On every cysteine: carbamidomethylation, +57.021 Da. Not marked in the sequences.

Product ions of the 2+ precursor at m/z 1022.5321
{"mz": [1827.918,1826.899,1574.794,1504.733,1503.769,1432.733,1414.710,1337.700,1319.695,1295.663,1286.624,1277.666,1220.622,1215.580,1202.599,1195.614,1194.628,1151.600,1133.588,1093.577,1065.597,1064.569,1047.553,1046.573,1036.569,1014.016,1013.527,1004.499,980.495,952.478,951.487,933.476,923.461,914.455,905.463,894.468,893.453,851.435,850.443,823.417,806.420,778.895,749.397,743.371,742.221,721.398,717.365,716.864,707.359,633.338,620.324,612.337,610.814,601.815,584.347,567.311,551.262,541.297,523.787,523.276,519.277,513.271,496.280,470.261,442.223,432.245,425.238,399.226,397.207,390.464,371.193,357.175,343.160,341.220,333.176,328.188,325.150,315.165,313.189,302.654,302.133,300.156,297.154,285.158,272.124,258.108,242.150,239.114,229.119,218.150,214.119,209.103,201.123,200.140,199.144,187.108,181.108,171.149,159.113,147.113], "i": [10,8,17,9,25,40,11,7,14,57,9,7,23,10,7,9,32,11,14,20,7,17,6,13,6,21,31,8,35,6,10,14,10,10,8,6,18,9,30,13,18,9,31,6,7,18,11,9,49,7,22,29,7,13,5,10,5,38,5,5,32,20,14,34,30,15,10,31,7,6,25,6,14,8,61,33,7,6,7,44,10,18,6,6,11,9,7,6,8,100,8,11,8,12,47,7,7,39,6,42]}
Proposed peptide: VVEAAAAHTTLSSVSTSVDAK 0.99
Mods: none
Theoretical neutral mass: 2043.0484 Da
Error: +0.6 ppm
Matched intensity: 81%
Backbone bonds with an ion: 19 of 20
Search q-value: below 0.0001
From protein: Citrate lyase subunit beta protein (A0A068Y3V7)
Order not fixed by the main ion series: none
Labelled peaks: 218.150 -> y2, 333.176 -> y3, 1295.663 -> y13, 707.359 -> y7, 199.144 -> b2, 147.113 -> y1, 1432.733 -> y14, 171.149 -> a2, 541.297 -> b6, 980.495 -> y10, 470.261 -> b5, 328.188 -> b3, 519.277 -> y5, 1194.628 -> y12, 1013.527 -> precursor-H2O^2, 749.397 -> b8, 399.226 -> b4, 850.443 -> b9, 612.337 -> b7, 371.193 -> int VEAA, 1503.769 -> y15, 1220.622 -> b13-H2O, 620.324 -> y6, 1014.016 -> precursor-NH3^2, 1093.577 -> y11, 721.398 -> a8, 300.156 -> int VEA, 806.420 -> y8, 893.453 -> y9, 1574.794 -> y16, 1064.569 -> b11, 432.245 -> y4, 933.476 -> b10-H2O, 343.160 -> int EAAA, 1319.695 -> b14-H2O, 1133.588 -> b12-H2O, 823.417 -> y17^2, 1046.573 -> b11-H2O, 200.140 -> y2-H2O, 1151.600 -> b12, 1414.710 -> y14-H2O, 209.103 -> int AH, 272.124 -> int EAA, 717.365 -> y14^2+i, 923.461 -> y19^2, 1827.918 -> y19-H2O, 914.455 -> y19-H2O^2, 567.311 -> b12-H2O^2, 302.133 -> int SVD, 951.487 -> b10, 716.864 -> y14^2, 778.895 -> y16-H2O^2, 201.123 -> y2-NH3, 229.119 -> int VE, 1826.899 -> b19, 214.119 -> int AAA, 1277.666 -> y13-H2O, 1337.700 -> b14, 610.814 -> b13-H2O^2, 181.108 -> int AH-CO, 187.108 -> int SV, 743.371 -> y15-H2O^2, 239.114 -> int HT, 159.113 -> int SV-CO, 315.165 -> y3-H2O, 285.158 -> int AAAA, 523.787 -> b11-H2O^2

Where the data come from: The origin of the sample is Echinococcus multilocularis. Sample details: material: metacestode vesicle tissue; method: nanoLC C18, Q Exactive, data-dependent label-free. Cleaved with trypsin. Fragmentation technique: HCD.